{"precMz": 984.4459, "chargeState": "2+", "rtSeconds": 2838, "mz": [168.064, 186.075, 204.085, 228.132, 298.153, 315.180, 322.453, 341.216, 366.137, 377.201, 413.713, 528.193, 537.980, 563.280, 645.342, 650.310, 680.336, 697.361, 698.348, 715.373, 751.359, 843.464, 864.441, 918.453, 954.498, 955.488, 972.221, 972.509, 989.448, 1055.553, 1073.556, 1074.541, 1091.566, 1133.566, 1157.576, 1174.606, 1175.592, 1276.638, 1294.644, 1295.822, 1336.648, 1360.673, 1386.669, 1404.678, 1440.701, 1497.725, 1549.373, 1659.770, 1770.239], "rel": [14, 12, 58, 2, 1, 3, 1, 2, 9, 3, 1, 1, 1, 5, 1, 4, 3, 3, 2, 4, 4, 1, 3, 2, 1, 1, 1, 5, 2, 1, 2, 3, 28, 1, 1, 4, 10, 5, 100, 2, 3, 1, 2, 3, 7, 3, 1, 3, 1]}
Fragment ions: 377.201 -> y_3 +KET | 563.280 -> y_4 +W | 650.310 -> y_5 +S | 751.359 -> y_6 +T | 864.441 -> y_7 +L | 228.132 -> b_2 +LN | 341.216 -> b_3 +L | 715.373 -> b_6 +TSW | 843.464 -> b_7 +K | 972.509 -> b_8 +E | 697.361 -> b_6-H2O | 698.348 -> b_6-NH3 | 954.498 -> b_8-H2O | 955.488 -> b_8-NH3 | 168.064 -> HexNAc-2H2O | 186.075 -> HexNAc-H2O | 204.085 -> HexNAc | 366.137 -> HexHexNAc | 528.193 -> Hex2HexNAc | 1091.566 -> Y0 | 1294.644 -> Y1 | 1440.701 -> Y1+Fuc | 1497.725 -> Y2 | 1659.770 -> Y3 | 315.180 -> WK internal
Possible sequences:
1. LN[Glycan:HexNAc2Hex2Fuc1]LTSWKET [good]
Modified residues: an N-glycan of composition HexNAc2Hex2Fuc1 on N2
Mass error: -5.6 ppm
Intensity explained: 84%
Bonds covered: 7 of 8
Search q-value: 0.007
Protein's organism: Mus musculus

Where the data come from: Origin (species): Mus musculus. Sample details: material: neutrophils; treatment: fMLP; bait GST-Rac1-G15A; extract: GST-Rac1-G15A pull-down, high-pH reversed-phase fractions. Protein digestion was performed with trypsin. Spectra were recorded on Orbitrap Fusion Lumos using HCD fragmentation.